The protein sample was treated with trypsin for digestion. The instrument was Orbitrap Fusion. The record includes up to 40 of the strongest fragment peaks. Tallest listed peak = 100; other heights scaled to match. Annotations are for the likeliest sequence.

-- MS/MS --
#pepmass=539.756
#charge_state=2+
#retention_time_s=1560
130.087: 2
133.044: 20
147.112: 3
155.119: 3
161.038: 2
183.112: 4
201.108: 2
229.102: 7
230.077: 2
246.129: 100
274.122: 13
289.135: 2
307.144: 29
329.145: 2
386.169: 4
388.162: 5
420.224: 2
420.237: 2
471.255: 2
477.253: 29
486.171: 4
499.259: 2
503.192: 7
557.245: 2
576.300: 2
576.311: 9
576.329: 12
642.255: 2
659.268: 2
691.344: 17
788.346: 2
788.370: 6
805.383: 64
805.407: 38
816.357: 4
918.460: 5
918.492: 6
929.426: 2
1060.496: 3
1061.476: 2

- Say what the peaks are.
  147.112: y1 +K, 307.144: y2 +C[Carbamidomethyl], 420.224: y3 +I, 477.253: y4 +G, 576.311: y5 +V, 691.344: y6 +D, 805.383: y7 +N, 918.460: y8 +L, 274.122: b2 +C[Carbamidomethyl]L, 388.162: b3 +N, 503.192: b4 +D, 130.087: y1-NH3, 788.370: y7-NH3, 486.171: b4-NH3, 642.255: b6-NH3, 133.044: a1, 246.129: a2, 230.077: internal-ND, 329.145: internal-NDV

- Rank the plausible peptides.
  1) C[Carbamidomethyl]LNDVGIC[Carbamidomethyl]K (99%)

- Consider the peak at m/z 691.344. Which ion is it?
  Identity of m/z 691.344: y6 - the last 6 residues (DVGICK), charge 1+.

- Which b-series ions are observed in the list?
  b2, b3 and b4.